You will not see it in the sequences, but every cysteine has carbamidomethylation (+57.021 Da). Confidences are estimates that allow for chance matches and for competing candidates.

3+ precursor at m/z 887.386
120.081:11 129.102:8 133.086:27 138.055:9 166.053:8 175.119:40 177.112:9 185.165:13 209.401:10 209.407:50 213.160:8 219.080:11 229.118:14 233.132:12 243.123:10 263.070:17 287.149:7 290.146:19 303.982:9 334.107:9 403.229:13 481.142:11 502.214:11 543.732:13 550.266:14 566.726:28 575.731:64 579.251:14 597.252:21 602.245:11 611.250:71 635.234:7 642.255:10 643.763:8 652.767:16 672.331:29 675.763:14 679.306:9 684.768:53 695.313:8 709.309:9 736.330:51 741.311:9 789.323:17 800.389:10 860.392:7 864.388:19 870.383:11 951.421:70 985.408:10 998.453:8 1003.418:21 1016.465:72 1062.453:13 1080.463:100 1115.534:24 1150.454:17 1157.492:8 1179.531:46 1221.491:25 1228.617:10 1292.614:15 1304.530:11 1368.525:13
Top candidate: ELHDM[Oxidation]FMDMAMLVESQGEM[Oxidation]IDR (0.65); else ELHDMFMDMAM[Oxidation]LVESQGEM[Oxidation]IDR (0.25)
Organism: Mus musculus
Observed mass: 2659.136 Da
Identified fragments for the leading candidate: 120.081 immonium F, 175.119 y1, 185.165 internal LV-CO, 213.160 internal LV, 229.118 internal VE, 263.070 internal DM[Oxidation], 290.146 y2, 334.107 internal GEM[Oxidation], 403.229 y3, 550.266 y4, 642.255 b5, 672.331 y6-CH4SO, 679.306 y5, 736.330 y6, 789.323 b6, 800.389 y7-CH4SO, 864.388 y7, 951.421 y8, 1016.465 y9-CH4SO, 1062.453 y9-H2O, 1080.463 y9, 1115.534 y10-CH4SO, 1179.531 y10, 1228.617 y11-CH4SO, 1292.614 y11

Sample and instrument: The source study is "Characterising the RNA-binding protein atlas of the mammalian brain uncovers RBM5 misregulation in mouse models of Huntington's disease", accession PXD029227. The biological material was derived from Mus musculus. The study develops brain-pCLAP, a UV cross-linking and oligo(dT) pull-down workflow that identifies RNA-binding proteins and their RNA-binding regions in mouse brain. In these runs, one hemisphere of each wild-type mouse brain was UV cross-linked and the other was left un-cross-linked as background control. Four mice were used. Sample details: material: brain hemisphere dissociated cells; genotype: wild type (R6/2 littermate); treatment: not cross-linked; extract: oligo(dT) pull-down of RNA-bound peptides; method: Q Exactive HF, C18 nanoLC, DDA. The peptides come from proteins digested with trypsin. Frag. method: HCD.